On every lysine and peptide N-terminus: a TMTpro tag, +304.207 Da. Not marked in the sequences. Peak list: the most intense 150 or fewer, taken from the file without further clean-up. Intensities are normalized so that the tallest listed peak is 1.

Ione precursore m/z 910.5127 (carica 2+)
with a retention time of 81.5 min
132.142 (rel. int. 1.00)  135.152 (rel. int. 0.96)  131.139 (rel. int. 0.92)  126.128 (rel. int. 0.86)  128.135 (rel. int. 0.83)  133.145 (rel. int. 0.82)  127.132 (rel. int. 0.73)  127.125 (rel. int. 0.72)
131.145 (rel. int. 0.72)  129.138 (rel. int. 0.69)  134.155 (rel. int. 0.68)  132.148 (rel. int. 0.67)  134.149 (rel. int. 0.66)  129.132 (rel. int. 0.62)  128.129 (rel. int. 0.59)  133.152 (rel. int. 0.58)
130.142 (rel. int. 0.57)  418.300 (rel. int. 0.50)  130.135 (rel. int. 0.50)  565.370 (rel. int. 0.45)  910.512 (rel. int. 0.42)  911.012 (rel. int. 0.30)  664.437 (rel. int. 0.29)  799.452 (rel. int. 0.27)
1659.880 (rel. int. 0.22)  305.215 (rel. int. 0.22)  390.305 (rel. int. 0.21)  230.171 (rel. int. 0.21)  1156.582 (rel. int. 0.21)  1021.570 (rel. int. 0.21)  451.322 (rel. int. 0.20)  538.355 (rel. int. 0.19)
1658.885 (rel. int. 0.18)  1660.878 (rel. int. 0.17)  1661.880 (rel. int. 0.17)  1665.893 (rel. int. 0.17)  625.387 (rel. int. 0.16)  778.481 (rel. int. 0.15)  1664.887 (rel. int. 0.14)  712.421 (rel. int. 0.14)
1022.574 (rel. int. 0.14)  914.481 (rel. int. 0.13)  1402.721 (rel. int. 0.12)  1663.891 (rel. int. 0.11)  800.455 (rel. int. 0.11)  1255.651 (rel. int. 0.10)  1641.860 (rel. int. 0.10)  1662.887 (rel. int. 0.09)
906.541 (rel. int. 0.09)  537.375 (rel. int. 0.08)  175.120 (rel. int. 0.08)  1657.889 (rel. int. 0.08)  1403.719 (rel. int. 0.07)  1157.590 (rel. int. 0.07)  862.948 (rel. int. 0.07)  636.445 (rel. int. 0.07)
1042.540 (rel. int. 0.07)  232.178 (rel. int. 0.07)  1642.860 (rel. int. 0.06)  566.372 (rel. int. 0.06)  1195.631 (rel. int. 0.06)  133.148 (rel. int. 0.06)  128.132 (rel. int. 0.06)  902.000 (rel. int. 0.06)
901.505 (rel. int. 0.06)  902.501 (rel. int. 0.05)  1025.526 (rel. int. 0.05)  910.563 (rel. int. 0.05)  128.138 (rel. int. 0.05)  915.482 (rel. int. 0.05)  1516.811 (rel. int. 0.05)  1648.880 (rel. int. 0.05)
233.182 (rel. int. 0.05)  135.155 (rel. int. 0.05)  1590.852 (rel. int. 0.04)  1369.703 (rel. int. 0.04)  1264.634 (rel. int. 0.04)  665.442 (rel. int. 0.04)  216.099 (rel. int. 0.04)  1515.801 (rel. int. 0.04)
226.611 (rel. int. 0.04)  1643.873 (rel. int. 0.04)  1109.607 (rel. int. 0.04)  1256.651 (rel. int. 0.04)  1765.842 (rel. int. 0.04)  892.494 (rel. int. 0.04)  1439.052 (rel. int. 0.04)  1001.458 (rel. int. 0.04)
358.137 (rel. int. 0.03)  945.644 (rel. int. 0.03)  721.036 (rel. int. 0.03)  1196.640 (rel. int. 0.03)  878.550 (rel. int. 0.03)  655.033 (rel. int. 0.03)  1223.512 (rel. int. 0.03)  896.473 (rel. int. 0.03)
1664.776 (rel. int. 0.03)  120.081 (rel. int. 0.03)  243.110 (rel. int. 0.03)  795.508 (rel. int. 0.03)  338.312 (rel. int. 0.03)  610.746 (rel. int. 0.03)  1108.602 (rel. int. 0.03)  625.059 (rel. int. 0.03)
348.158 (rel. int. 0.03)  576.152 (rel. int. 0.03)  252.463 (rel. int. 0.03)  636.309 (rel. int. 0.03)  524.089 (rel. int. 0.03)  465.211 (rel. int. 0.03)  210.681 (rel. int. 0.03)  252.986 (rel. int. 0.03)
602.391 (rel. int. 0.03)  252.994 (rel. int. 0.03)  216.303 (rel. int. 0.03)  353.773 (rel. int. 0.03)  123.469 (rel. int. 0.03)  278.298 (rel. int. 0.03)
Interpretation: LFVNQDSSSSK
Match probability: 99%
Chemical formula: C67[13C]14H132N16[15N]4O26
Monoisotopic mass: 1818.9973 Da
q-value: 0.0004
Source protein: Meckelin (Tmem67, Q8BR76)
Position in protein: 422-432
Species: Mus musculus
Neutral mass: 1819.011 Da
Residues the ladder does not order: none
Labelled peaks:
m/z 120.081: imm. F
m/z 126.128: tag reporter
m/z 127.125: tag reporter
m/z 127.132: tag reporter
m/z 128.129: tag reporter
m/z 128.132: tag reporter
m/z 128.135: tag reporter
m/z 128.138: tag reporter
m/z 129.132: tag reporter
m/z 129.138: tag reporter
m/z 130.135: tag reporter
m/z 130.142: tag reporter
m/z 131.139: tag reporter
m/z 131.145: tag reporter
m/z 132.142: tag reporter
m/z 132.148: tag reporter
m/z 133.145: tag reporter
m/z 133.148: tag reporter
m/z 133.152: tag reporter
m/z 134.149: tag reporter
m/z 134.155: tag reporter
m/z 135.152: tag reporter
m/z 135.155: tag reporter
m/z 243.110: NQ internal
m/z 305.215: intact tag
m/z 358.137: NQD internal
m/z 390.305: a(1)
m/z 418.300: b(1)
m/z 451.322: y(1)
m/z 537.375: a(2)
m/z 538.355: y(2)
m/z 565.370: b(2)
m/z 566.372: b(2) 13C
m/z 625.387: y(3)
m/z 636.445: a(3)
m/z 664.437: b(3)
m/z 665.442: b(3) 13C
m/z 712.421: y(4)
m/z 778.481: b(4)
m/z 799.452: y(5)
m/z 800.455: y(5) 13C
m/z 878.550: a(5)
m/z 896.473: y(6)-H2O
m/z 901.505: prec-H2O²⁺
m/z 902.000: prec-H2O²⁺ 13C
m/z 902.501: prec-H2O²⁺ 13C2
m/z 906.541: b(5)
m/z 910.512: prec²⁺
m/z 911.012: prec²⁺ 13C
m/z 914.481: y(6)
m/z 915.482: y(6) 13C
m/z 1021.570: b(6)
m/z 1022.574: b(6) 13C
m/z 1042.540: y(7)
m/z 1108.602: b(7)
m/z 1109.607: b(7) 13C
m/z 1156.582: y(8)
m/z 1157.590: y(8) 13C
m/z 1195.631: b(8)
m/z 1196.640: b(8) 13C
m/z 1255.651: y(9)
m/z 1256.651: y(9) 13C
m/z 1369.703: b(10)
m/z 1402.721: y(10)
m/z 1403.719: y(10) 13C

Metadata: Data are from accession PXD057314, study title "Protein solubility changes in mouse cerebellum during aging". Species: Mus musculus. Experimental condition: run type: fraction series; material: cerebellum; fraction: 20. Enzymatic digestion was performed using trypsin. Instrument: Orbitrap Exploris 480, HCD.